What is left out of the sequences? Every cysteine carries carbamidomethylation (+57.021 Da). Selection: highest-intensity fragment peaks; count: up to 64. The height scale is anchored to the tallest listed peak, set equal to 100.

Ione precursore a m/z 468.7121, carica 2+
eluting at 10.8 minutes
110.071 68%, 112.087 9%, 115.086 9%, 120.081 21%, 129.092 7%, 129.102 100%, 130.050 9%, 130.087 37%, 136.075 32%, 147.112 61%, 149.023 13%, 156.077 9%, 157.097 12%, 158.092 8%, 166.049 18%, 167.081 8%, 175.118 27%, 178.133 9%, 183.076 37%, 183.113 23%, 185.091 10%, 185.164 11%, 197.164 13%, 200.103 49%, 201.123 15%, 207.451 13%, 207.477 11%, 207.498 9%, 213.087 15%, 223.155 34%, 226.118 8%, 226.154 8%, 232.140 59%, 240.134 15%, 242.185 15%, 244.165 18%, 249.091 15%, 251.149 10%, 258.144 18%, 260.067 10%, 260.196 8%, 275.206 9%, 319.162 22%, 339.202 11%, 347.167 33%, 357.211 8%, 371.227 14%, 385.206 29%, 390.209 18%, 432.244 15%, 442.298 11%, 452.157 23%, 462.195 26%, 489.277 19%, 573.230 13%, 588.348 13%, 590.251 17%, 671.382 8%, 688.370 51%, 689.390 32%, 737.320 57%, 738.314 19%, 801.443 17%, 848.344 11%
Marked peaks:
  175.118 y1
  232.140 y2
  737.320 y6
  200.103 b2
  347.167 b3
  590.251 b5
  158.092 y1-NH3
  848.344 y7-NH3
  183.076 b2-NH3
  573.230 b5-NH3
  112.087 Imm-R-NH3
  120.081 Imm-F
Interpretation: AQFENDGR, 0.98
Calculated monoisotopic mass: 935.4097 Da
Error: -0.1 ppm
Intensity explained: 25%
Bonds covered: 5 of 7
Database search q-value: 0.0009
Order not shown by the fragments: A1-Q2, E4-N5

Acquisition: The protease used was trypsin. Instrument: Q Exactive (fragmentation by HCD).